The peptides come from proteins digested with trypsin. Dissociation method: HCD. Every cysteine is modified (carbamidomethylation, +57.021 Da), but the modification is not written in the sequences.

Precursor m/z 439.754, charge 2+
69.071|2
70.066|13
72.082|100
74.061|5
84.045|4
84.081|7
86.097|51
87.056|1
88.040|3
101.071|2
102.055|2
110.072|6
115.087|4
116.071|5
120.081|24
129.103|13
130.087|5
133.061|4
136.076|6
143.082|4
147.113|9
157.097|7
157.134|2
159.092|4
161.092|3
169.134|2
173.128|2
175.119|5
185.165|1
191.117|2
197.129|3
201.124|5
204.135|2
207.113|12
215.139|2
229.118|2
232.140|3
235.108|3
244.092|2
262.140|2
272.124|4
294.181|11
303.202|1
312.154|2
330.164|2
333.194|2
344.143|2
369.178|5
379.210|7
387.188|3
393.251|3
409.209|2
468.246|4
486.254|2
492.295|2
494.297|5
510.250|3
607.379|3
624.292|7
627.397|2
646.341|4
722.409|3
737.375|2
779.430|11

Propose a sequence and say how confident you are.
VGDITVFK - very strong

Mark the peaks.
- 147.113: y1+
- 294.181: y2+
- 393.251: y3+
- 494.297: y4+
- 607.379: y5+
- 722.409: y6+
- 779.430: y7+
- 157.097: b2+
- 272.124: b3+
- 486.254: b5+
- 130.087: y1-NH3+
- 468.246: b5-H2O+
- 129.103: a2+
- 173.128: int. TV-CO
- 197.129: int. IT-H2O
- 201.124: int. TV
- 215.139: int. IT
- 229.118: int. DI
- 312.154: int. DIT-H2O
- 330.164: int. DIT
- 387.188: int. GDIT
- 72.082: imm. V
- 74.061: imm. T
- 84.081: imm. K-NH3
- 86.097: imm. L/I
- 88.040: imm. D
- 120.081: imm. F

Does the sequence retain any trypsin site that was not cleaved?
None were missed.

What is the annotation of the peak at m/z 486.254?
That's b5+ at m/z 486.254, in other words the first 5 residues (VGDIT), charge 1+.

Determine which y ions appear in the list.
y1, y2, y3, y4, y5, y6 and y7.